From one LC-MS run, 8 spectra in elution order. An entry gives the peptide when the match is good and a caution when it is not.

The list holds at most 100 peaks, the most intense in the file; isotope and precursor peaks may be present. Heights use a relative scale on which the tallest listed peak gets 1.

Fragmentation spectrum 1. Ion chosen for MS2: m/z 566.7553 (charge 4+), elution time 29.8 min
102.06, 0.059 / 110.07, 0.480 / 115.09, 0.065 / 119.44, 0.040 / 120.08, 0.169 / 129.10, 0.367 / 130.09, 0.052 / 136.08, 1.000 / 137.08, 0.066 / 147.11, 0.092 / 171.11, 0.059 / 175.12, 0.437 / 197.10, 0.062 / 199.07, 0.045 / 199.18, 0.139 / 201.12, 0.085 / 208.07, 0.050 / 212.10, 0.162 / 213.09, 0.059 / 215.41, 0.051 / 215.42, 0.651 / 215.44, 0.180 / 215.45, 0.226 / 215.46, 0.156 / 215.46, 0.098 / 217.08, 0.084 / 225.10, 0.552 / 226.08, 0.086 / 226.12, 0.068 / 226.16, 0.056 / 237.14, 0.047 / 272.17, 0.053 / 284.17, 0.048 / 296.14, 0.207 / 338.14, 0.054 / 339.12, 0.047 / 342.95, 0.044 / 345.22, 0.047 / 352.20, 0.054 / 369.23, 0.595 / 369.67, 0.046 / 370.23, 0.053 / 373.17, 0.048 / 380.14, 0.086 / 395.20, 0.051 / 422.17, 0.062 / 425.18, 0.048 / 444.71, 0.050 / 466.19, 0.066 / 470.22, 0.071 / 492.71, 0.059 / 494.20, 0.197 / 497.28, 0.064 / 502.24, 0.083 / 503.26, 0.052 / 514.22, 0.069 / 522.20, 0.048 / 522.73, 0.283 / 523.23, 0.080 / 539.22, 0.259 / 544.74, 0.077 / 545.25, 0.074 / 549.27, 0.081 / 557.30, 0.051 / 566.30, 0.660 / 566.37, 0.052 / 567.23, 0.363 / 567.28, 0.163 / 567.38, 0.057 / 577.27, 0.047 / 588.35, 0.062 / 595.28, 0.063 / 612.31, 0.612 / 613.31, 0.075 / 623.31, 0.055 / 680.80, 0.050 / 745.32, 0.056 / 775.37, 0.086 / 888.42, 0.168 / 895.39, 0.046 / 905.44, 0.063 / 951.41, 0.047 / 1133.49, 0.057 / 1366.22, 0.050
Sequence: SHAENPTASHVDNEYS[+27.9949]QPPR (prob. 90%)
Chemical formula: C94H138N30O36 | Intensity explained: 46% | Bonds covered: 13 of 19
Ion assignments:
- 102.06: immonium E
- 110.07: immonium H
- 136.08: immonium Y
- 137.08: immonium Y 13C
- 175.12: y1+
- 197.10: a2+
- 212.10: int NP
- 225.10: b2+
- 226.12: int QP
- 237.14: int HV
- 272.17: y2+
- 296.14: b3+
- 352.20: y3-NH3+
- 369.23: y3+
- 370.23: y3+ 13C
- 395.20: int ASHV
- 425.18: b4+
- 497.28: y4+
- 522.20: b5-NH3+
- 539.22: b5+
- 595.28: y5-NH3+
- 612.31: y5+
- 613.31: y5+ 13C
- 680.80: b13++
- 745.32: b14++
- 775.37: y6+
- 895.39: b9+
- 1133.49: y9+

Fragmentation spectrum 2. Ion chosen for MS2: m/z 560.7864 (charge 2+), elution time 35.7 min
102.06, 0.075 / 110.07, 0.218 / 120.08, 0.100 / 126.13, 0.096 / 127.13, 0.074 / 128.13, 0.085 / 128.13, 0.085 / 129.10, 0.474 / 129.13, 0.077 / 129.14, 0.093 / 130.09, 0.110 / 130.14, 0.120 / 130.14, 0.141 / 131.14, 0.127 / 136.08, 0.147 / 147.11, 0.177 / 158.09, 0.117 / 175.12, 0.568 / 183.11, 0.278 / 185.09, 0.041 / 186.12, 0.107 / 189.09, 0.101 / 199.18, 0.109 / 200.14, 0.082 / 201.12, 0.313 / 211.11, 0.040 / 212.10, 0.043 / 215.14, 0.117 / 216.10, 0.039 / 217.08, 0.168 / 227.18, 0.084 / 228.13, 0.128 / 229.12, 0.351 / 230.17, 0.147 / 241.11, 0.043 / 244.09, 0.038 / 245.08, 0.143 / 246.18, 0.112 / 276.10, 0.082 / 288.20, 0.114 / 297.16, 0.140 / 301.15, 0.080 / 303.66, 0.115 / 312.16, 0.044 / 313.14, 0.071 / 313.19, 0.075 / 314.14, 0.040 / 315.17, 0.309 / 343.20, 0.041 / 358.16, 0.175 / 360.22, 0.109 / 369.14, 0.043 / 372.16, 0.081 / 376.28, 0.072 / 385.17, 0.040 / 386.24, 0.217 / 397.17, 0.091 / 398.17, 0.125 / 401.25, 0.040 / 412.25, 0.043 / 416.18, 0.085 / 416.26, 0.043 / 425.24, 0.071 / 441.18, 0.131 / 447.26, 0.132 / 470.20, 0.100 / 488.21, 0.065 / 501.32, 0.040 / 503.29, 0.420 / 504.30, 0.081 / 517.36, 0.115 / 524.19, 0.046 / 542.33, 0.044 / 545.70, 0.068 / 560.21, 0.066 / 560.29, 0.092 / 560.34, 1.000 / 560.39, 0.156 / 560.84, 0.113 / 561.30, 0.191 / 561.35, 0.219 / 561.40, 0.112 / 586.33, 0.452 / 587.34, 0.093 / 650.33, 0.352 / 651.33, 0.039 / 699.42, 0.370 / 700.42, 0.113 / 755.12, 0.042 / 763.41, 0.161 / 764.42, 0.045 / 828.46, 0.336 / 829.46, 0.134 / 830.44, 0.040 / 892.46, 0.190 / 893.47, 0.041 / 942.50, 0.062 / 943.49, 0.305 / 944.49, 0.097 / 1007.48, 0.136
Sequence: LN[+0.9840]ELM[+15.9949]SQIR (prob. 99%)
Chemical formula: C46H81N13O17S | Intensity explained: 37% | Bonds covered: 8 of 8
Ion assignments:
- 102.06: immonium E
- 158.09: y1-NH3+
- 175.12: y1+
- 201.12: a2+
- 211.11: b2-H2O+
- 229.12: b2+
- 288.20: y2+
- 358.16: b3+
- 416.26: y3+
- 503.29: y4+
- 504.30: y4+ 13C
- 586.33: y5-CH4SO+
- 587.34: y5-CH4SO+ 13C
- 650.33: y5+
- 651.33: y5+ 13C
- 699.42: y6-CH4SO+
- 700.42: y6-CH4SO+ 13C
- 763.41: y6+
- 764.42: y6+ 13C
- 828.46: y7-CH4SO+
- 829.46: y7-CH4SO+ 13C
- 892.46: y7+
- 893.47: y7+ 13C
- 943.49: y8-CH4SO+
- 944.49: y8-CH4SO+ 13C
- 1007.48: y8+

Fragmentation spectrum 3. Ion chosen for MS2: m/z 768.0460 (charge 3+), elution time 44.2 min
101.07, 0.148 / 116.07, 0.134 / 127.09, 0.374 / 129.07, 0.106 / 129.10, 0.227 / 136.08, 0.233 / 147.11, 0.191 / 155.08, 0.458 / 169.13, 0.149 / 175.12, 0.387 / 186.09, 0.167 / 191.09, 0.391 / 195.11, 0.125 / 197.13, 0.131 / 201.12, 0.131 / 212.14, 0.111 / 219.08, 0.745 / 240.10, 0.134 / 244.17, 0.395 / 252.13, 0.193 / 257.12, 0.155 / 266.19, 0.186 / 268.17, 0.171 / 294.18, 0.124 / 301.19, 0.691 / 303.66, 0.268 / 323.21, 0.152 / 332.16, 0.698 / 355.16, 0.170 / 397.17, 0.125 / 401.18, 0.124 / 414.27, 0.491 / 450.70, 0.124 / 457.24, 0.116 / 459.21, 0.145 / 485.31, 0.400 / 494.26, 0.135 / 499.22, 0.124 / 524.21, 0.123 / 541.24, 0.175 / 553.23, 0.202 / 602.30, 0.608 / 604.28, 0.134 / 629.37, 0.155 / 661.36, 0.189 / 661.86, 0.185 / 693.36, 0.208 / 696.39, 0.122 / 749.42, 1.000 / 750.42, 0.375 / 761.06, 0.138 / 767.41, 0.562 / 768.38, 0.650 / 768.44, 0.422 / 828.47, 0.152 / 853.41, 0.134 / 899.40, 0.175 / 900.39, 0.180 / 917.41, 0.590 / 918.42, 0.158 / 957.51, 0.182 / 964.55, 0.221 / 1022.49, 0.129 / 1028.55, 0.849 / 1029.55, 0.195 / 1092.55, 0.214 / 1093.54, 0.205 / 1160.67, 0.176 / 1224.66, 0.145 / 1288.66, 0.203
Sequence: M[+15.9949]ALSGQQQGPPVAEM[+31.9898]MLALGPK (prob. 60%) / M[+15.9949]ALSGQQQGPPVAEMM[+31.9898]LALGPK (prob. 30%)
Ion assignments, taking the likeliest candidate:
- 101.07: immonium Q
- 129.10: y1-H2O+
- 147.11: y1+
- 155.08: b2-CH4SO+
- 191.09: a2+
- 219.08: b2+
- 244.17: y2+
- 252.13: int GPP
- 268.17: b3-CH4SO+
- 294.18: int PPV
- 301.19: y3+
- 332.16: b3+
- 401.18: b4-H2O+
- 414.27: y4+
- 485.31: y5+
- 494.26: int PPVAE
- 604.28: b6+
- 693.36: y13++
- 853.41: b9-CH4SO+
- 899.40: b9-H2O+
- 900.39: b9-NH3+
- 917.41: b9+
- 918.42: b9+ 13C
- 1092.55: y10+
- 1093.54: y10+ 13C
- 1288.66: y12+

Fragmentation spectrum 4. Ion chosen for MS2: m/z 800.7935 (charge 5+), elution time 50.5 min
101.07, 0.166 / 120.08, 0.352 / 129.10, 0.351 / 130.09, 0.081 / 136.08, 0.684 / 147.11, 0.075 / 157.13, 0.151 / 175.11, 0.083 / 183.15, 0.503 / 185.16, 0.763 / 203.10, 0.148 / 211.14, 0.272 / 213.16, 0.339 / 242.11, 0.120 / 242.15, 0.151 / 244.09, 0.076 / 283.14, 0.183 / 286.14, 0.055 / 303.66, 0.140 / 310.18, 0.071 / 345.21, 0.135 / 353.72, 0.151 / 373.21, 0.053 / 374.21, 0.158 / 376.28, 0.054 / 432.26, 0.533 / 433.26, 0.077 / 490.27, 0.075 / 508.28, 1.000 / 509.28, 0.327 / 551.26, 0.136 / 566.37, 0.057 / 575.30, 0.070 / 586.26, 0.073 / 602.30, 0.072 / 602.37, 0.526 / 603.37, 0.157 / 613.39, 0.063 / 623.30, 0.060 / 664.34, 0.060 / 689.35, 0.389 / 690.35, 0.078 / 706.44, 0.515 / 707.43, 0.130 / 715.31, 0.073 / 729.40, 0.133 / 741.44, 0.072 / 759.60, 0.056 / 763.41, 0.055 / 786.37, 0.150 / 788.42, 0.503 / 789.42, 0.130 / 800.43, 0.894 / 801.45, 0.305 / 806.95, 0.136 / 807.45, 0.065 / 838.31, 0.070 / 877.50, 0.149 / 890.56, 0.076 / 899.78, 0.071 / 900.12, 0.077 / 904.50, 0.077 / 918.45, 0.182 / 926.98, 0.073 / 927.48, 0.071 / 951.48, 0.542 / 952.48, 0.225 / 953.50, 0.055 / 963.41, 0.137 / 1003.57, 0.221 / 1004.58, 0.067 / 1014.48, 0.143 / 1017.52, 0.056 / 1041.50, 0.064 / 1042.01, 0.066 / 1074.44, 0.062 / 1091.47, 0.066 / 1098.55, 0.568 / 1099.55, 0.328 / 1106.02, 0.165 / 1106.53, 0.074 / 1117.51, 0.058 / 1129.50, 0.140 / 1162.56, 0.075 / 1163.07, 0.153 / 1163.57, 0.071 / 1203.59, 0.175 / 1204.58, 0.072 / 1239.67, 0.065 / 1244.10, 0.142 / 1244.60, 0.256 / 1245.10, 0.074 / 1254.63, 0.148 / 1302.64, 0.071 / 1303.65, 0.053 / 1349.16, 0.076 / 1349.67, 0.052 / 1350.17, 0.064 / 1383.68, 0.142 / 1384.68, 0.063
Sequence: VLQN[+0.9840]GGDKLETM[+15.9949]PLYLEDDIRPDIKDDIYDPTYK (prob. 35%)
Ion assignments:
- 101.07: immonium Q
- 129.10: y1-H2O+
- 130.09: y1-NH3+
- 136.08: immonium Y
- 147.11: y1+
- 185.16: a2+
- 213.16: b2+
- 310.18: y2+
- 374.21: int PLY
- 490.27: y4-H2O+
- 508.28: y4+
- 509.28: y4+ 13C
- 623.30: y5+
- 786.37: y6+
- 899.78: y22+++
- 900.12: y22+++ 13C
- 1014.48: y8+
- 1041.50: y17++
- 1042.01: y17++ 13C
- 1106.02: y18++
- 1106.53: y18++ 13C
- 1129.50: y9+
- 1162.56: y19++
- 1163.07: y19++ 13C
- 1163.57: y19++ 13C2
- 1244.10: y20++
- 1244.60: y20++ 13C
- 1245.10: y20++ 13C2
- 1349.16: y22++
- 1349.67: y22++ 13C
- 1350.17: y22++ 13C2

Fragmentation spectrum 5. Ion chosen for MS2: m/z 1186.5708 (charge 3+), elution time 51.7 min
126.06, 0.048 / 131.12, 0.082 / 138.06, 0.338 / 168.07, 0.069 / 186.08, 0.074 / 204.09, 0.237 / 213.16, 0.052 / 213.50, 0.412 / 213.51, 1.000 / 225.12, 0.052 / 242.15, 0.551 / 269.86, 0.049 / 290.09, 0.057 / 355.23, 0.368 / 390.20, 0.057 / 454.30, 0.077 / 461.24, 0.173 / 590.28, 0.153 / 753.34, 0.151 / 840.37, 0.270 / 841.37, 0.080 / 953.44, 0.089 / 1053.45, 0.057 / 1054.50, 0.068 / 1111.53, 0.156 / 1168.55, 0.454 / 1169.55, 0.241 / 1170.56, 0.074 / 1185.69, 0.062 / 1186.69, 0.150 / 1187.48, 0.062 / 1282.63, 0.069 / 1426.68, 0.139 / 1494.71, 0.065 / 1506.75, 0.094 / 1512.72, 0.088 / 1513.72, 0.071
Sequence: LQLVAQSGGQHC[+57.0215]AGVVEFYSGSLGGTISYEAQDK at M+1 (prob. 90%)
Chemical formula: C154H238N42O53S | Intensity explained: 52% | Bonds covered: 13 of 33
Ion assignments:
- 213.16: int LV
- 225.12: b2-NH3+
- 242.15: b2+
- 355.23: b3+
- 390.20: y3+
- 454.30: b4+
- 461.24: y4+
- 590.28: y5+
- 753.34: y6+
- 840.37: y7+
- 841.37: y7+ 13C
- 1054.50: y9+
- 1111.53: y10+
- 1168.55: y11+
- 1169.55: y11+ 13C
- 1170.56: y11+ 13C2
- 1494.71: y15-H2O+
- 1506.75: b15+
- 1512.72: y15+
- 1513.72: y15+ 13C

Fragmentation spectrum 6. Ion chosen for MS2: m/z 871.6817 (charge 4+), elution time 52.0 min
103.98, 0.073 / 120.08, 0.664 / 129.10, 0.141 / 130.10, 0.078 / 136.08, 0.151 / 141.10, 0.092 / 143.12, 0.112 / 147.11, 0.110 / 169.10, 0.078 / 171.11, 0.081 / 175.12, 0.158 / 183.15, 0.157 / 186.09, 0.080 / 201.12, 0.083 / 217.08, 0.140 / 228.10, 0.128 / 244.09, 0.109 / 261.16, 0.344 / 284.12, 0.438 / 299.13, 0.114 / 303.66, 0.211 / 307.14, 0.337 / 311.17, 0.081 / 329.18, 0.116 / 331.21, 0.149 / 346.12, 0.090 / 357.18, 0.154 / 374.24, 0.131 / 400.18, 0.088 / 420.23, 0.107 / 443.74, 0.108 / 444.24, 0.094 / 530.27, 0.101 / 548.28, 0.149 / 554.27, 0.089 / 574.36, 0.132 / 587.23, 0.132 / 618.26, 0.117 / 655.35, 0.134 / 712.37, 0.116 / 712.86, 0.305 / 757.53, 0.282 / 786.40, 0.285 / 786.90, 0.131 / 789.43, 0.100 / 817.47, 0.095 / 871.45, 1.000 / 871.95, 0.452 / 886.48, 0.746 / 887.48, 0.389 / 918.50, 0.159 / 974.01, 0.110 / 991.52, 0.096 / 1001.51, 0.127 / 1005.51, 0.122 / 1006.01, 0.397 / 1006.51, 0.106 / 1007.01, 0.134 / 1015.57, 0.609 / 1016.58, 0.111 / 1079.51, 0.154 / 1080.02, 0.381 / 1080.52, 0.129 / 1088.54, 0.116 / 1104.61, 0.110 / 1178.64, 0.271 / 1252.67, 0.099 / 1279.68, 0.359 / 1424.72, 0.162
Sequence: RM[+15.9949]AQDLKDIIEHLNTSGAPADTSDPLQQIC[+57.0215]K at M+2 (prob. 85%)
Chemical formula: C145H241N43O52S2 | Intensity explained: 33% | Bonds covered: 10 of 30
Ion assignments:
- 129.10: y1-H2O+
- 147.11: y1+
- 284.12: int PAD
- 307.14: y2+
- 311.17: int LNT-H2O
- 329.18: int LNT
- 357.18: int QDL
- 420.23: y3+
- 443.74: y7++
- 444.24: y7++ 13C
- 548.28: y4+
- 554.27: b5-CH4SO+
- 587.23: int PADTSD
- 618.26: b5+
- 789.43: y6+
- 886.48: y7+
- 887.48: y7+ 13C
- 1001.51: y8+
- 1005.51: b18++
- 1006.01: b18++ 13C
- 1006.51: b18++ 13C2
- 1007.01: b18++ 13C3
- 1088.54: y9+

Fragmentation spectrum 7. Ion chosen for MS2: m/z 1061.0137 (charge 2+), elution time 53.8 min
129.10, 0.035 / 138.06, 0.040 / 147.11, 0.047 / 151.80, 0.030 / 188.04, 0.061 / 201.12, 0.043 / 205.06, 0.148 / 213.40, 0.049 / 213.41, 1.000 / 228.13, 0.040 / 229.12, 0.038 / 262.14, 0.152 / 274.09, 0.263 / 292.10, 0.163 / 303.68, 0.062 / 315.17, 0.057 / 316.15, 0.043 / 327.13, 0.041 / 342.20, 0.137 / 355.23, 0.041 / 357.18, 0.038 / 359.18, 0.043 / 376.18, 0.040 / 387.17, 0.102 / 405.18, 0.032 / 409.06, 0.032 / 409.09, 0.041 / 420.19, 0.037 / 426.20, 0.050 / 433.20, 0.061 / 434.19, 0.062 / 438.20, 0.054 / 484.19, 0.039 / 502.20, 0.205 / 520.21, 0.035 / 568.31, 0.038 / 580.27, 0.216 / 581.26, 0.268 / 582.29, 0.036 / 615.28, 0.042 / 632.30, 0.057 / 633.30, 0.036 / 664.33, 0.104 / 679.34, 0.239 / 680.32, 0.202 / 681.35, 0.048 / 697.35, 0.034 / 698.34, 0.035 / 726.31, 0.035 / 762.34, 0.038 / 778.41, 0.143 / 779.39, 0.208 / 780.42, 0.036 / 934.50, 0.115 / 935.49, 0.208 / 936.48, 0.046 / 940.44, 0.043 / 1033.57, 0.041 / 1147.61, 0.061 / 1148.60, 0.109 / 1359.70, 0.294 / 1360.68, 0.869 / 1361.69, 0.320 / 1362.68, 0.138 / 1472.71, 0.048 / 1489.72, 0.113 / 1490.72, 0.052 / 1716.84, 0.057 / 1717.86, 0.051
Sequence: GM[+15.9949]SLNLEPDN[+0.9840]VGVVVFGNDK (prob. 75%) / GM[+15.9949]SLN[+0.9840]LEPDNVGVVVFGNDK (prob. 15%)
Ion assignments, taking the likeliest candidate:
- 129.10: y1-H2O+
- 147.11: y1+
- 201.12: int SL
- 205.06: b2+
- 228.13: int LN
- 262.14: y2+
- 274.09: b3-H2O+
- 292.10: b3+
- 315.17: int SLN
- 355.23: int VGVV
- 357.18: int NLE
- 376.18: y3+
- 387.17: b4-H2O+
- 405.18: b4+
- 433.20: y4+
- 502.20: b5-NH3+
- 580.27: y5+
- 615.28: b6-NH3+
- 632.30: b6+
- 679.34: y6+
- 697.35: b7-CH4SO+
- 778.41: y7+
- 934.50: y9+
- 1033.57: y10+
- 1148.60: y11+
- 1360.68: y13+
- 1361.69: y13+ 13C
- 1362.68: y13+ 13C2
- 1489.72: y14+
- 1490.72: y14+ 13C
- 1716.84: y16+

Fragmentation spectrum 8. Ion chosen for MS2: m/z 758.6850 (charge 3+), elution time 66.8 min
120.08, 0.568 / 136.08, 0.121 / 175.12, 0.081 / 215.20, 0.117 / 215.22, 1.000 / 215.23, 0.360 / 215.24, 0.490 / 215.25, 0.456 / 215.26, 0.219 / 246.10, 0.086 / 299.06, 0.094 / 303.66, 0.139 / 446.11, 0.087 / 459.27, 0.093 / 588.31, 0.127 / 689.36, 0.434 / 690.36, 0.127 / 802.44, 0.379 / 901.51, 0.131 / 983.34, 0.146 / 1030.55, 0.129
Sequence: QGDENYM[+15.9949]EFLEVLTEGLNR at M+1 (prob. 90%)
Chemical formula: C97H149N25O36S | Intensity explained: 43% | Bonds covered: 8 of 18
Ion assignments:
- 120.08: immonium F
- 136.08: immonium Y
- 175.12: y1+
- 459.27: y4+
- 588.31: y5+
- 689.36: y6+
- 690.36: y6+ 13C
- 802.44: y7+
- 901.51: y8+
- 983.34: b8+
- 1030.55: y9+

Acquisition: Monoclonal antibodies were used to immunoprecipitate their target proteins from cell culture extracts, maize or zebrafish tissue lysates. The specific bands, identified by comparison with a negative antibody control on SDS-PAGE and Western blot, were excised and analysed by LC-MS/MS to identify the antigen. The sample: material: SDS-PAGE gel band of immunoprecipitate; treatment: immunoprecipitation with monoclonal antibody; extract: antibody pull-down, in-gel digest. Digestion enzyme: trypsin. The peptide ions were fragmented by HCD.